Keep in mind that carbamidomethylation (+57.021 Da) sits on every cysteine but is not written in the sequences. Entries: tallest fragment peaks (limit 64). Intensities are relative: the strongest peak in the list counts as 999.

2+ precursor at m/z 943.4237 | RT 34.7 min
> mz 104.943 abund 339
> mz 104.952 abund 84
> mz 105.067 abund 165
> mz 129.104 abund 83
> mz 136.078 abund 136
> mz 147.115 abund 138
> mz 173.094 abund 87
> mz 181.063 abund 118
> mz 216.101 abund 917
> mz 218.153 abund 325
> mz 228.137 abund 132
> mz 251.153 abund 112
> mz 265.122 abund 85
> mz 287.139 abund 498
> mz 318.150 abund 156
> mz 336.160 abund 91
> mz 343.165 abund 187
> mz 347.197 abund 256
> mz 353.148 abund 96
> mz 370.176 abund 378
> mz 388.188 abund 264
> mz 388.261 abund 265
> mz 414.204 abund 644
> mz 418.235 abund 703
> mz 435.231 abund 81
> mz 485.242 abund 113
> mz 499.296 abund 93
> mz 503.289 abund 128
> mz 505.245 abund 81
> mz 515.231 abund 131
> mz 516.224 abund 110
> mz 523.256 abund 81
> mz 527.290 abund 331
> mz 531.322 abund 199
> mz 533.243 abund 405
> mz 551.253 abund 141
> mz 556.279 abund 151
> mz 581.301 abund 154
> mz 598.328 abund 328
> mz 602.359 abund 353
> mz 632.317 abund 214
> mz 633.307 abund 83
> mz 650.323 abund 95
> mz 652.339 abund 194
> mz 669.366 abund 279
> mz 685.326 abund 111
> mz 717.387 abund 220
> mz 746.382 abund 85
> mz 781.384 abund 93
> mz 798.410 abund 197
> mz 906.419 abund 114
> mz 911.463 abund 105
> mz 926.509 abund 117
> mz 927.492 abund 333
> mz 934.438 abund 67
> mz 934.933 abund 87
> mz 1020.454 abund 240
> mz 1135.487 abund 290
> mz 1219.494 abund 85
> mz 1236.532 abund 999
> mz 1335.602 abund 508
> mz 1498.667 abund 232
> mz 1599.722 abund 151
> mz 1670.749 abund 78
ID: SQATYVTDNCNEDGIAK
Conf.: 0.90
Competing matches: none close
Elemental formula: C76H120N22O32S | Calculated monoisotopic mass: 1884.8160 Da | Precursor mass error: +8.9 ppm | Bond coverage: 12 of 16 | Observed mass: 1884.833 Da
Ion assignments: y11 at 1236.532; b2 at 216.101; y12 at 1335.602; b3 at 287.139; b5-H2O at 533.243; b4-H2O at 370.176; y2 at 218.153; y10 at 1135.487; y4 at 388.261; b4 at 388.188; y9 at 1020.454; y13 at 1498.667; b6-H2O at 632.317; int ATY-H2O at 318.150; y14 at 1599.722; b5 at 551.253; y1 at 147.115; immonium Y at 136.078; y5 at 503.289; b6 at 650.323; int ATY at 336.160; int AT at 173.094; y7 at 746.382; int TY at 265.122; y1-H2O at 129.104; int ATYV at 435.231; a5 at 523.256; y15 at 1670.749

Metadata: Sample details: material: bacterial cells; medium: meat simulation medium; time: exponential growth phase. The protease used was trypsin. MS/MS on Q Exactive HF-X, fragmentation by HCD.